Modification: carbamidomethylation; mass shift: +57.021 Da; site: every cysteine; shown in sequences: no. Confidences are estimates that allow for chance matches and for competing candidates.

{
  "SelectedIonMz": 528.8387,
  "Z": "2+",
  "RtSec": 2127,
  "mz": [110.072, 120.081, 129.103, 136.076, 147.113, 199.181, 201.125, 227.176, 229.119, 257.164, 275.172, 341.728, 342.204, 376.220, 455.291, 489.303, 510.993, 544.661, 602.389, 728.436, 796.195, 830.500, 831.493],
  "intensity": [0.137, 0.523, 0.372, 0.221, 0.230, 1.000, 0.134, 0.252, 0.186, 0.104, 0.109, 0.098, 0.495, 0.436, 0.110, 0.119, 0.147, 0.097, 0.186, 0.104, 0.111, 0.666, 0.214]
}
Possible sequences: {"LLDLLITQK": "confident"}
Molecular formula: C49H89N11O14; Monoisotopic mass: 1055.6590 Da; Error: +3.6 ppm; Cleavages seen: 7 of 8; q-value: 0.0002; Observed mass: 1055.663 Da; Stretches of unproven order: none
Assignments: 147.113 y1 | 275.172 y2 | 376.220 y3 | 489.303 y4 | 602.389 y5 | 830.500 y7 | 227.176 b2 | 342.204 b3 | 455.291 b4 | 129.103 y1-H2O | 199.181 a2 | 201.125 internal LD-CO | 229.119 internal LD

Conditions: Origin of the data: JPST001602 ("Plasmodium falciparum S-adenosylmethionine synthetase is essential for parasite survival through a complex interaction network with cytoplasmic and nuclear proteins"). Sample details: organism: Plasmodium falciparum; strain: NF54; extract: streptavidin pull-down of biotinylated proteins; method: nanoLC-MS/MS Orbitrap Exploris 480 DDA positive mode. The peptides come from proteins digested with trypsin. Ions fragmented via HCD.